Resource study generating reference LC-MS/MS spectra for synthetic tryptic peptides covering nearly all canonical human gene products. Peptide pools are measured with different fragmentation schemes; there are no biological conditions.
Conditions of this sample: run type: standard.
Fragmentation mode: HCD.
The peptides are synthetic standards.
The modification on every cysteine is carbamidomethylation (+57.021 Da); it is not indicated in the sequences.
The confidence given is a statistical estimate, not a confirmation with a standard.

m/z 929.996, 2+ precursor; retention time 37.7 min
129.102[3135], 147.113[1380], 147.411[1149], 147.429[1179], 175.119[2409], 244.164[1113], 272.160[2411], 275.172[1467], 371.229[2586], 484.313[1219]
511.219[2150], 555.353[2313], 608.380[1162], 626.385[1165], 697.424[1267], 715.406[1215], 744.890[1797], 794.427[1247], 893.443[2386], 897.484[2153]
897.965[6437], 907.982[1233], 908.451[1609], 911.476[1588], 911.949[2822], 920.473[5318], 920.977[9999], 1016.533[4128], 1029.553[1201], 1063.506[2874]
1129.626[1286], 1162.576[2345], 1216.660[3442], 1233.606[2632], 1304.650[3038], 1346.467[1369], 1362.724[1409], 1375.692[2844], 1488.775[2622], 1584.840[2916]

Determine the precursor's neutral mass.
Using (m/z − 1.00728) × 2, the mass is 1857.977 Da.

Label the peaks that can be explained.
mz,ion
147.113,y1 +K
275.172,y2 +Q
1063.506,y9
1162.576,y10 +V
1233.606,y11 +A
1304.650,y12 +A
1375.692,y13 +A
1488.775,y14 +L
744.890,y14(2+)
794.427,y15(2+) +V
272.160,b3 +TGL
371.229,b4 +V
484.313,b5 +L
555.353,b6 +A
626.385,b7 +A
697.424,b8 +A
1584.840,b16
129.102,y1-18
608.380,b7-18
244.164,a3
920.977,precursor-18(2+)

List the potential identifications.
TGLVLAAAVESERSAEQK
Conf.: 0.99

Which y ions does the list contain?
y1, y2, y9, y10, y11, y12, y13, y14 and y15.

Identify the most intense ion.
m/z 920.977 represents precursor-18(2+), namely the whole peptide after loss of water.

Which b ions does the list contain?
b3, b4, b5, b6, b7, b8 and b16.

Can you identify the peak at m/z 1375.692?
At m/z 1375.692 the ion is y13, which denotes the last 13 residues (AAAVESERSAEQK), charge 1+.